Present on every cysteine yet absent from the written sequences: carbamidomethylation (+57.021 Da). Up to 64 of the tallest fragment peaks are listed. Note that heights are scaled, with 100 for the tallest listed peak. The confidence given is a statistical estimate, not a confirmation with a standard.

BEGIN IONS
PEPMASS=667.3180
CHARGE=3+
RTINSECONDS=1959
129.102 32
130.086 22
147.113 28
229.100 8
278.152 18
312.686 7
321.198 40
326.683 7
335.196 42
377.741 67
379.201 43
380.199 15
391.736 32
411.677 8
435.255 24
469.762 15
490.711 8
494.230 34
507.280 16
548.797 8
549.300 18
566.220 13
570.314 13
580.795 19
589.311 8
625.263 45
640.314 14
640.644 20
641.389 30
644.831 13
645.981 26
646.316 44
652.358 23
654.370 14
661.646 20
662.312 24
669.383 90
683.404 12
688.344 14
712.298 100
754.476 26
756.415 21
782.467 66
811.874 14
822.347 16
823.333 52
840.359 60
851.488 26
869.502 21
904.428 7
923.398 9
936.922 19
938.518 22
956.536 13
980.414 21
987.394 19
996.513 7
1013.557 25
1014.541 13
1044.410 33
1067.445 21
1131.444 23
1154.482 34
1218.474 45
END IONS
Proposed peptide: KGRPMVISSGM(+15.99)QSMDTMK
Certainty: 99%
Formula: C80H142N24O27S4 | Error: -1.9 ppm | Backbone bonds with an ion: 13 of 17 | Protein match: N-acetylneuraminate-9-phosphate synthase (NANS, Q9NR45) | Protein positions: 149-166 | Species: Homo sapiens | Precursor neutral mass: 1998.932 Da
Identified fragments:
m/z 147.113: y1
m/z 278.152: y2
m/z 379.201: y3
m/z 494.230: y4
m/z 625.263: y5
m/z 712.298: y6
m/z 840.359: y7
m/z 987.394: y8
m/z 1044.410: y9
m/z 1131.444: y10
m/z 566.220: y10 2+
m/z 1218.474: y11
m/z 570.314: b5
m/z 669.383: b6
m/z 335.196: b6 2+
m/z 782.467: b7
m/z 391.736: b7 2+
m/z 869.502: b8
m/z 435.255: b8 2+
m/z 956.536: b9
m/z 1013.557: b10
m/z 507.280: b10 2+
m/z 580.795: b11 2+
m/z 644.831: b12 2+
m/z 688.344: b13 2+
m/z 129.102: y1-H2O
m/z 130.086: y1-NH3
m/z 822.347: y7-H2O
m/z 823.333: y7-NH3
m/z 411.677: y7-H2O 2+
m/z 923.398: y8-CH4SO
m/z 980.414: y9-CH4SO
m/z 1067.445: y10-CH4SO
m/z 1154.482: y11-CH4SO
m/z 652.358: b6-NH3
m/z 326.683: b6-NH3 2+
m/z 851.488: b8-H2O
m/z 938.518: b9-H2O
m/z 469.762: b9-H2O 2+
m/z 996.513: b10-NH3
m/z 641.389: a6
m/z 754.476: a7
m/z 645.981: prec-CH4SO 3+
m/z 661.646: prec-NH3 3+
m/z 229.100: int PM
m/z 646.316: prec-CH4SO 3+ isotope

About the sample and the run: The biological source of the sample is Homo sapiens. Protease for the digest: trypsin. MS2 fragmentation method: HCD.